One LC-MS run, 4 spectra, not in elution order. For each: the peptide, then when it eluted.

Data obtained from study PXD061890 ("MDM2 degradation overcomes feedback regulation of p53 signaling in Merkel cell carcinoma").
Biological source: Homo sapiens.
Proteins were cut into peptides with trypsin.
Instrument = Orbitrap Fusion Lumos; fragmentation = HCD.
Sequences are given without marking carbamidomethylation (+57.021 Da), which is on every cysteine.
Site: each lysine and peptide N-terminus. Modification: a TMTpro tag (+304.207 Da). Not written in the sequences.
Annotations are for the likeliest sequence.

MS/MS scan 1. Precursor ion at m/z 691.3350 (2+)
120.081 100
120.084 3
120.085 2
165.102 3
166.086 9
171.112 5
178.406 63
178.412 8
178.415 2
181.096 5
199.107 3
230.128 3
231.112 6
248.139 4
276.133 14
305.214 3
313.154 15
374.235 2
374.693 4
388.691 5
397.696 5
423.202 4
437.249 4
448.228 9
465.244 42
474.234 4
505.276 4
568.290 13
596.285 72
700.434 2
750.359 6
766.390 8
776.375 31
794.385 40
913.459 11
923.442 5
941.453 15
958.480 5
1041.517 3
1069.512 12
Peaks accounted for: 166.086 = y1 +F; 313.154 = y2 +F; 465.244 = b1 +C; 596.285 = b2 +M; 794.385 = b4 +PT; 941.453 = b5 +F; 1069.512 = b6 +Q; 423.202 = y3-H2O; 776.375 = b4-H2O; 923.442 = b5-H2O; 437.249 = a1; 568.290 = a2; 766.390 = a4; 913.459 = a5; 1041.517 = a6; 171.112 = PT-CO internal; 181.096 = PT-H2O internal; 199.107 = PT internal; 248.139 = FQ-CO internal; 276.133 = FQ internal; 474.234 = PTFQ internal; 120.081 = imm. F; 305.214 = intact tag
Proposed peptides: {"CMPTFQFF": "very high, 99%"}
Recorded at 82.7 min

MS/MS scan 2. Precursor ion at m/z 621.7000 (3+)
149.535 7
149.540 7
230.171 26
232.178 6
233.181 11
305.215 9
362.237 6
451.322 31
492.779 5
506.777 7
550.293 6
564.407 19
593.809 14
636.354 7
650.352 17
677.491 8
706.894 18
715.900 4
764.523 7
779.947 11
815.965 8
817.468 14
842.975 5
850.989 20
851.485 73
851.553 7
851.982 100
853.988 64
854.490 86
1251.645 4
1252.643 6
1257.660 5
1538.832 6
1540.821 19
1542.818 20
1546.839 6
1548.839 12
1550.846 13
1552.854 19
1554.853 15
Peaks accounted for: 451.322 = y1 +K; 564.407 = y2 +I; 677.491 = y3 +L; 764.523 = y4 +S; 851.553 = y5 +S; 506.777 = b6²⁺; 550.293 = b7²⁺ +S; 593.809 = b8²⁺ +S; 650.352 = b9²⁺ +L; 706.894 = b10²⁺ +I; 305.215 = intact tag
Proposed peptides: {"RTTYAN[+0.9840]SSLIK": "high, 90%"}
Recorded at 49.2 min

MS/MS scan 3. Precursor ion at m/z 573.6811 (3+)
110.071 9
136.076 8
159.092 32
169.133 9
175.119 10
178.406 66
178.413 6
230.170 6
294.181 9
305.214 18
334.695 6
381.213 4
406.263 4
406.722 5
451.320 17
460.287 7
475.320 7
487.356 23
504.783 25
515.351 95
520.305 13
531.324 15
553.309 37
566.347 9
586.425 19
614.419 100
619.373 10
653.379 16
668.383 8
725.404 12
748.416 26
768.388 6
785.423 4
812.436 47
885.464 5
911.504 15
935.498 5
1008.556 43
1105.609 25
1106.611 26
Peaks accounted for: 175.119 = y1 +R; 460.287 = y4 +TIA; 531.324 = y5 +A; 668.383 = y6 +H; 334.695 = y6²⁺; 725.404 = y7 +G; 812.436 = y8 +S; 406.722 = y8²⁺; 911.504 = y9 +V; 1008.556 = y10 +P; 504.783 = y10²⁺; 1105.609 = y11 +P; 553.309 = y11²⁺; 515.351 = b2 +PL; 614.419 = b3 +V; 487.356 = a2; 586.425 = a3; 294.181 = VPP internal; 381.213 = PPVS internal; 110.071 = imm. H; 305.214 = intact tag; 1106.611 = y11+i
Proposed peptides: {"PLVPPVSGHATIAR": "very high, 99%"}
Recorded at 27.5 min

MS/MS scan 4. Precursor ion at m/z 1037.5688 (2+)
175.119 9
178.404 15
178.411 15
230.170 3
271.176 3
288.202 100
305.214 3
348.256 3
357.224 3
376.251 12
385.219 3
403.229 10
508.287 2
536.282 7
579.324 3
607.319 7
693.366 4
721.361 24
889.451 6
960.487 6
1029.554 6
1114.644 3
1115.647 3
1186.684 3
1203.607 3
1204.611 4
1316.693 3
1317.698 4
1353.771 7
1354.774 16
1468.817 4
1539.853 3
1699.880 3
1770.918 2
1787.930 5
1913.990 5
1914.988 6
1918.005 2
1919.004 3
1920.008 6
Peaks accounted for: 175.119 = y1 +R; 288.202 = y2 +L; 403.229 = y3 +N[+0.9840]; 1114.644 = y10; 1353.771 = y13 +PAA; 376.251 = b1 +A; 536.282 = b2 +C; 607.319 = b3 +A; 721.361 = b4 +N; 889.451 = b6 +PA; 960.487 = b7 +A; 1203.607 = b10 +GSV; 1316.693 = b11 +I; 271.176 = y2-NH3; 385.219 = y3-H2O; 348.256 = a1; 508.287 = a2; 579.324 = a3; 693.366 = a4; 305.214 = intact tag; 1115.647 = y10+i; 1204.611 = b10+i; 1317.698 = b11+i
Proposed peptides: {"ACANPAAGSVILLEN[+0.9840]LR": "very high, 99%"}
Recorded at 59.4 min